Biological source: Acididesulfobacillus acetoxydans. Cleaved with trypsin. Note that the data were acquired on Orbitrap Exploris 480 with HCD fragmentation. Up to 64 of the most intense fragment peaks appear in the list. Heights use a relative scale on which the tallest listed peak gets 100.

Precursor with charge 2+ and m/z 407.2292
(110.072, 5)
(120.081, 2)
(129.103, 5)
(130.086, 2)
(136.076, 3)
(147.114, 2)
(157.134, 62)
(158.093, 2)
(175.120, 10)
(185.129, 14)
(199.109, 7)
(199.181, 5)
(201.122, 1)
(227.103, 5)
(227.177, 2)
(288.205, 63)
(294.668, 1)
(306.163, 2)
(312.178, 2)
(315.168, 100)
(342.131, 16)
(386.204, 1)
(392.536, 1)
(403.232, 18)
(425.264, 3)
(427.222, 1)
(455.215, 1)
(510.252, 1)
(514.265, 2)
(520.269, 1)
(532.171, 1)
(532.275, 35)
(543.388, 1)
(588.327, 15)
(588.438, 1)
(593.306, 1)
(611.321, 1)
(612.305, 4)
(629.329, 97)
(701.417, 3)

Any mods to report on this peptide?
No.

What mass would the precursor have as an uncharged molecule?
It comes to 812.444 Da, via (m/z − 1.00728) × 2.

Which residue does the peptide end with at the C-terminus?
Residue: arginine (R).

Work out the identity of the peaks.
175.120,y1 +R
288.205,y2 +I
403.232,y3 +D
532.275,y4 +E
629.329,y5 +P
315.168,y5 2+
185.129,b2 +AL
158.093,y1-NH3
386.204,y3-NH3
514.265,y4-H2O
611.321,y5-H2O
612.305,y5-NH3
306.163,y5-H2O 2+
157.134,a2
199.109,internal-PE-CO
227.103,internal-PE
342.131,internal-PED
455.215,internal-LPED

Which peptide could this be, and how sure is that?
#1 ALPEDIR: 0.99

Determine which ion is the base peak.
Peak at m/z 315.168, assigned y5 2+: the last 5 residues (PEDIR), charge 2+.

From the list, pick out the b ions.
b2.